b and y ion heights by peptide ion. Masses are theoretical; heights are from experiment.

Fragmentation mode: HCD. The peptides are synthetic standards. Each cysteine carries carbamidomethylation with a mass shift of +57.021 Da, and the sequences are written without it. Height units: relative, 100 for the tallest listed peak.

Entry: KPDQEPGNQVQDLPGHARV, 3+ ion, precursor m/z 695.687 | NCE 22
(226.155 7) b2
(241.645 2) y4^2
(274.187 3) y2
(318.682 31) y6^2
(341.182 4) b3
(345.224 5) y3
(375.224 14) y7^2
(432.738 2) y8^2
(433.704 4) b8^2
(469.241 2) b4
(482.283 2) y4
(496.767 9) y9^2
(497.733 31) b9^2
(539.305 7) y5
(546.301 5) y10^2
(547.267 16) b10^2
(598.283 20) b5
(610.331 2) y11^2
(611.297 8) b11^2
(636.358 100) y6
(667.352 1) y12^2
(668.810 30) b12^2
(695.336 8) b6
(725.352 16) b13^2
(744.389 12) y14^2
(749.442 12) y7
(752.357 2) b7
(864.469 24) y8
(866.400 6) b8
(870.919 3) b16^2
(872.940 1) y16^2
(906.437 2) b17^2
(930.453 6) y17^2
(978.980 4) y18^2
(992.527 37) y9
(994.459 16) b9
(1091.596 6) y10
(1093.527 10) b10
(1221.586 1) b11
(1336.613 5) b12
(1449.697 7) b13

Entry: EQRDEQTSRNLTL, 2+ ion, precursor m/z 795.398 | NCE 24
(233.150 3) y2
(414.210 2) b3
(529.237 15) b4
(565.763 6) b9^2
(622.784 3) b10^2
(658.279 8) b5
(666.847 3) y11^2
(679.326 3) b11^2
(729.850 9) b12^2
(730.876 100) y12^2
(932.516 7) y8
(1061.559 11) y9
(1176.585 3) y10

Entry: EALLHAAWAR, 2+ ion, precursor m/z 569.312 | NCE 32
(175.119 15) y1
(201.087 41) b2
(246.156 5) y2
(314.171 35) b3
(356.188 63) y6^2
(412.730 18) y7^2
(427.255 2) b4
(432.235 9) y3
(469.272 13) y8^2
(503.272 31) y4
(504.791 9) y9^2
(564.314 7) b5
(574.310 81) y5
(635.351 5) b6
(706.388 4) b7
(711.369 100) y6
(824.453 34) y7
(892.468 1) b8
(937.537 9) y8
(963.505 1) b9

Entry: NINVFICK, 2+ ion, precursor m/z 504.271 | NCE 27
(147.113 7) y1
(228.134 28) b2
(307.143 25) y2
(342.177 10) b3
(420.228 14) y3
(441.246 4) b4
(447.249 2) y7^2
(567.296 28) y4
(588.314 1) b5
(666.364 18) y5
(701.398 1) b6
(780.407 100) y6
(893.491 2) y7

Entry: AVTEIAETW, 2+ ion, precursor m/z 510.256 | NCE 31
(171.113 6) b2
(205.097 100) y1
(306.145 53) y2
(401.203 8) b4
(514.287 6) b5
(585.324 5) b6
(714.367 5) b7
(815.415 5) b8

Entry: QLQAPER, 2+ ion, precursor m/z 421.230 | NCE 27
(175.119 16) y1
(236.629 1) y4^2
(242.150 16) b2
(300.659 3) y5^2
(304.162 4) y2
(357.201 1) y6^2
(370.208 4) b3
(401.214 100) y3
(441.246 1) b4
(472.251 82) y4
(600.310 93) y5
(667.341 1) b6
(713.394 9) y6

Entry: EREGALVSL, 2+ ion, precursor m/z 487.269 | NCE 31
(132.102 45) y1
(219.134 96) y2
(286.151 3) b2
(318.202 3) y3
(543.252 24) b5
(656.336 100) b6
(755.405 76) b7
(842.437 13) b8

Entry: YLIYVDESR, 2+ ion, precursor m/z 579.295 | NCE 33
(175.119 6) y1
(262.151 13) y2
(277.155 85) b2
(384.680 1) y6^2
(390.239 9) b3
(391.194 20) y3
(441.222 2) y7^2
(506.221 20) y4
(553.302 1) b4
(605.289 43) y5
(768.352 100) y6
(881.436 86) y7
(994.520 8) y8